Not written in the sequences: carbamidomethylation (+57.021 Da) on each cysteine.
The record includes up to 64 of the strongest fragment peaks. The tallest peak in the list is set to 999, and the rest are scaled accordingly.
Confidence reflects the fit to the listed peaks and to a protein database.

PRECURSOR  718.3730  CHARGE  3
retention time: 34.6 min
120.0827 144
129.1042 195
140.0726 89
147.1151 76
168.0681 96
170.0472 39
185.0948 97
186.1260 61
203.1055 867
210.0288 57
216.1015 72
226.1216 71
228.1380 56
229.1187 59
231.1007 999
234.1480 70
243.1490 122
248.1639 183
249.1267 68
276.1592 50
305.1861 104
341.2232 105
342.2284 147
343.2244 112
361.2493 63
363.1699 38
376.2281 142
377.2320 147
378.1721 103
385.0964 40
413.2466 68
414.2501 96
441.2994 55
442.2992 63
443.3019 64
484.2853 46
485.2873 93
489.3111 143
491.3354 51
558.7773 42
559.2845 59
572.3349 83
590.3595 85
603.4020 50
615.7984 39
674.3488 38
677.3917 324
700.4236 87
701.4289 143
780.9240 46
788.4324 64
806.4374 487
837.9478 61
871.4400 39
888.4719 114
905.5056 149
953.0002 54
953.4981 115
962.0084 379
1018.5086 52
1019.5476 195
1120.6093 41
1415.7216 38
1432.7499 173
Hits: {"TEFTNKPNTTNVESTGAITK": "secure, 99%"}
Modifications: none
Elemental formula: C91H149N25O35
Mass error: +15.0 ppm
Bonds covered: 15 of 19
Stretches of unproven order: T1-E2, P7-T9, G16-A17
Fragment assignments:
120.0827 → imm(F)
129.1042 → y1-H2O
147.1151 → y1
203.1055 → a2
216.1015 → int. TN
231.1007 → b2
243.1490 → int. NK
248.1639 → y2
249.1267 → int. FT
361.2493 → y3
363.1699 → int. FTN
378.1721 → b3
489.3111 → y5
558.7773 → b10-H2O²⁺
590.3595 → y6
615.7984 → b11-H2O²⁺
677.3917 → y7
780.9240 → y15²⁺
788.4324 → y8-H2O
806.4374 → y8
837.9478 → y16²⁺
888.4719 → y17²⁺
905.5056 → y9
953.0002 → y18-H2O²⁺
953.4981 → y18-NH3²⁺
962.0084 → y18²⁺
1019.5476 → y10
1120.6093 → y11
1415.7216 → y14-NH3
1432.7499 → y14

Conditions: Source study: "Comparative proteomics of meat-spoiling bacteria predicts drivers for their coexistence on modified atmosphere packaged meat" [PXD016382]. Recorded for this sample: material: bacterial cells; medium: meat simulation medium; time: exponential growth phase. The digestion used trypsin. The spectra come from Q Exactive HF-X, and fragmentation was by HCD.